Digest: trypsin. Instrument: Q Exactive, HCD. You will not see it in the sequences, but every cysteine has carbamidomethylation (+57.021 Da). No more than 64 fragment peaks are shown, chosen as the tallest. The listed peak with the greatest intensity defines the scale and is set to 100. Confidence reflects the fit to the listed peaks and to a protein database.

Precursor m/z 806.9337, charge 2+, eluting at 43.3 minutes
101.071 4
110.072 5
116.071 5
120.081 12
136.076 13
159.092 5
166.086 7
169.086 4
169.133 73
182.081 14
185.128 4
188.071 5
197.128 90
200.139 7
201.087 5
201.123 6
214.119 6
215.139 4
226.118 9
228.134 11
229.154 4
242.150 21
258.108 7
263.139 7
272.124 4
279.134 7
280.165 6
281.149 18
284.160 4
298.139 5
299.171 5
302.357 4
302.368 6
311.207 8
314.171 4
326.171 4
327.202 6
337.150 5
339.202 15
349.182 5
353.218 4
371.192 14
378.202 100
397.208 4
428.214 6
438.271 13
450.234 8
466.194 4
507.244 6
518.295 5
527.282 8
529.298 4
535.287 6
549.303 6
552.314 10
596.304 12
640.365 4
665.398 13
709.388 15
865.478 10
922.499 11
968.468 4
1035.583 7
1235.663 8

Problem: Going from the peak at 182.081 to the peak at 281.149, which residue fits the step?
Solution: Difference 99.068, in line with valine (V) (residue mass 99.068).

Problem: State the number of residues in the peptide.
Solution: Residue count: 15.

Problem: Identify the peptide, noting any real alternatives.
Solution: IQEPGAIVNIAEPVY, probability 0.99

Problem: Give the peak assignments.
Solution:
101.07  imm. Q
136.08  imm. Y
182.08  y1
226.12  int PGA
242.15  b2
263.14  y2-H2O
281.15  y2
298.14  int AEP
299.17  int NIA
314.17  int IAE
326.17  int EPV
327.20  int IVN
339.20  int PGAI
371.19  b3
378.20  y3
397.21  int AEPV
428.21  int NIAE
438.27  int PGAIV
450.23  b4-H2O
507.24  y4
552.31  int PGAIVN
596.30  b6
709.39  b7
922.50  b9
1035.58  b10
1235.66  b12